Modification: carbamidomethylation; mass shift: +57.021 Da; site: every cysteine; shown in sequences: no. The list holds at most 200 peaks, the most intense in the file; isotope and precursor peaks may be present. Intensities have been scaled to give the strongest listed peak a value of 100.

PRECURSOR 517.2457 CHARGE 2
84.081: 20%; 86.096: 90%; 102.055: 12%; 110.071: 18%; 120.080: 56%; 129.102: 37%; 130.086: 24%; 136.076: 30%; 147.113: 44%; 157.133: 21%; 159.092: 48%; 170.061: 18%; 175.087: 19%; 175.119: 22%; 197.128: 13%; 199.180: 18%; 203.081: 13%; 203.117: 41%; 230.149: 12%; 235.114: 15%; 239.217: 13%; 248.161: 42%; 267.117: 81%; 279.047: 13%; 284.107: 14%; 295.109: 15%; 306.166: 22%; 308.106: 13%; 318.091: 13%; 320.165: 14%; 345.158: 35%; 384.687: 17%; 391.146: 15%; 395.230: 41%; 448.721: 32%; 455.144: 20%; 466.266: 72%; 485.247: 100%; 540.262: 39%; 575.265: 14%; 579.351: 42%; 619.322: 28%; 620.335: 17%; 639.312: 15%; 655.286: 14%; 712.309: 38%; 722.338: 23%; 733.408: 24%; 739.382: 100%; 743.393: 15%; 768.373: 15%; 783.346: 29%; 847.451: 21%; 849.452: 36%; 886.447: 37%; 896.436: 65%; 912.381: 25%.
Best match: M[Oxidation]FCIAFTK (confidence 0.99)
PTMs: oxidation on M1
Molecular formula: C47H72N10O12S2
Precursor mass error: -0.4 ppm
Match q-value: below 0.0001
Protein's organism: Toxoplasma gondii
Neutral mass: 1032.477 Da
Order not fixed by the main ion series: none
Assigned peaks: 84.081 = immonium K-NH3, 86.096 = immonium L/I, 120.080 = immonium F, 129.102 = y1-H2O, 130.086 = y1-NH3, 147.113 = y1, 230.149 = y2-H2O, 248.161 = y2, 267.117 = a2, 295.109 = b2, 345.158 = internal-CIA, 391.146 = b3-CH4SO, 395.230 = y3, 455.144 = b3, 466.266 = y4, 485.247 = precursor-CH4SO++, 575.265 = b5-CH4SO, 579.351 = y5, 722.338 = b6-CH4SO, 739.382 = y6, 886.447 = y7

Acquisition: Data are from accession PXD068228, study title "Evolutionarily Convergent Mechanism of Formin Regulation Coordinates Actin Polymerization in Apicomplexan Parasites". The sample originates from Toxoplasma gondii ME49. Conditions of this sample: strain: ME49; extract: in-gel tryptic digest. Peptides were generated by digestion with trypsin. The instrument was Orbitrap Eclipse.